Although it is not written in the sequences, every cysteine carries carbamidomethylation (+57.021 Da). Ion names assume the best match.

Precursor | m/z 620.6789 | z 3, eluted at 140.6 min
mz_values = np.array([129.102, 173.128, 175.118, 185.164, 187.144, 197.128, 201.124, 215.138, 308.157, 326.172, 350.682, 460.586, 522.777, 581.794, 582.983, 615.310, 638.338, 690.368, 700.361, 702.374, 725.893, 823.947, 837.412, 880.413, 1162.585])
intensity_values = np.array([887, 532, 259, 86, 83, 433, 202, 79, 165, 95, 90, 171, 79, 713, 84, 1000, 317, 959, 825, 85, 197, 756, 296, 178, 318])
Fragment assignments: [(700.361, "y_6"), (581.794, "y_10++"), (197.128, "b_2-H2O"), (1162.585, "y_10"), (638.338, "y_11++"), (837.412, "y_7"), (175.118, "y_1"), (326.172, "b_3-H2O"), (350.682, "y_6++"), (702.374, "y_12++"), (582.983, "y_15+++"), (187.144, "a_2"), (215.138, "b_2")]
Peptide: ITELKLPLDHPDEALR (prob. 0.90)
Mods: none | Elemental formula: C83H138N22O26 | Calculated mass: 1859.0153 Da | Precursor error: -0.2 ppm | Explained intensity: 41% | Bonds covered: 8 of 15 | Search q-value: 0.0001 | Source protein: FAD-dependent protein C-terminal domain-containing protein (PP_1134, Q88NS1) | Taxon: Pseudomonas putida

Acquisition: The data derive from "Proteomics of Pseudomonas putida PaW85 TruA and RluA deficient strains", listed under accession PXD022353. The biological material was derived from Pseudomonas putida KT2440. Recorded for this sample: strain: PaW85 (KT2440 isogenic); material: whole cells; genotype: truA deletion; medium: M9 glucose + casamino acids; time: mid-log phase. Proteolysis was carried out with trypsin. The instrument in this experiment was LTQ Orbitrap XL.